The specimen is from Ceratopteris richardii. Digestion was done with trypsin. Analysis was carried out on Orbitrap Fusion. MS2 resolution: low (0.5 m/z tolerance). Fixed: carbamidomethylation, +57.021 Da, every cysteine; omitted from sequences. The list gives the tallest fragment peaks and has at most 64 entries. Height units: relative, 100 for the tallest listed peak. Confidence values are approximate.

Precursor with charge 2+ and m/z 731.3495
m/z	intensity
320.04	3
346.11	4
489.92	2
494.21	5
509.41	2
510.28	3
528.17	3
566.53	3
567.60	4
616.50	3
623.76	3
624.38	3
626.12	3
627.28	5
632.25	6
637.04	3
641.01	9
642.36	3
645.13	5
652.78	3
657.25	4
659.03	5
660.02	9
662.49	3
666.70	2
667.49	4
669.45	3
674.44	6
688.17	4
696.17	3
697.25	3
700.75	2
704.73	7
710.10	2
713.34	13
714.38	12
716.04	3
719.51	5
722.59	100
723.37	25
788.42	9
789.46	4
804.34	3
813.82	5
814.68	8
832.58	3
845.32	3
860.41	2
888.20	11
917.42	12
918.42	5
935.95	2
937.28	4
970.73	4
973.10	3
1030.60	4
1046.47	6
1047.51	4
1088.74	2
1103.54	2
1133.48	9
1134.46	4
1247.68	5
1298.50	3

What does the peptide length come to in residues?
Number of residues: 12.

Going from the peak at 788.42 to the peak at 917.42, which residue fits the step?
The step is 129.00; glutamate (E) has residue mass 129.04 and matches it.

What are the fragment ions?
y4 (494.21), y6 (788.42), y7 (917.42), y8 (1046.47), y9 (1133.48), y10^2+ (623.76), b5-17 (528.17), b6-17 (657.25), b7-17 (804.34), b11-17 (1298.50), parent-18^2+ (722.59), y6 iso1 (789.46), y7 iso1 (918.42), y8 iso1 (1047.51), y9 iso1 (1134.46)

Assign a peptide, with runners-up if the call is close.
QSLSEEFFEFAK
How sure: 99%
Other candidates: none in contention

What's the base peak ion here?
The ion at m/z 722.59 is parent-18^2+, corresponding to the whole peptide after loss of water.